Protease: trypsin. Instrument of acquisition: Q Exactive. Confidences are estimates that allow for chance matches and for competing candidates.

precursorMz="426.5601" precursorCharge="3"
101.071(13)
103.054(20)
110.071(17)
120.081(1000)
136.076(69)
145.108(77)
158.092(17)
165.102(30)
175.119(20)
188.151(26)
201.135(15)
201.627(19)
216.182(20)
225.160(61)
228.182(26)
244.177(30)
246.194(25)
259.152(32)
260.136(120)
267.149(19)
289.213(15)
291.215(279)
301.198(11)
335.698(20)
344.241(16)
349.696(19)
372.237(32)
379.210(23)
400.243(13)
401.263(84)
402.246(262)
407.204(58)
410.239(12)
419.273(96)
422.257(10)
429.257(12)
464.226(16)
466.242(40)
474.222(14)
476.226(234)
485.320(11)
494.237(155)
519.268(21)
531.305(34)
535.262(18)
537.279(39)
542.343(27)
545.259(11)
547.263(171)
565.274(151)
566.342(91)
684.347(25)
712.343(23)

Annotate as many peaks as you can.
* 101.07 = imm Q
* 120.08 = imm F
* 145.11 = intact tag
* 201.63 = y2-NH3^2
* 260.14 = b1
* 291.22 = y1
* 379.21 = a2
* 401.26 = y2-H2O
* 402.25 = y2-NH3
* 407.20 = b2
* 419.27 = y2
* 466.24 = a3
* 476.23 = b3-H2O
* 494.24 = b3
* 537.28 = a4
* 547.26 = b4-H2O
* 565.27 = b4
* 566.34 = y3
* 684.35 = a5
* 712.34 = b5

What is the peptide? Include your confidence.
* (+144.10)-DFSAFFQK(+144.10) (confidence 90%)

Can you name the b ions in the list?
b1, b2, b3, b4 and b5.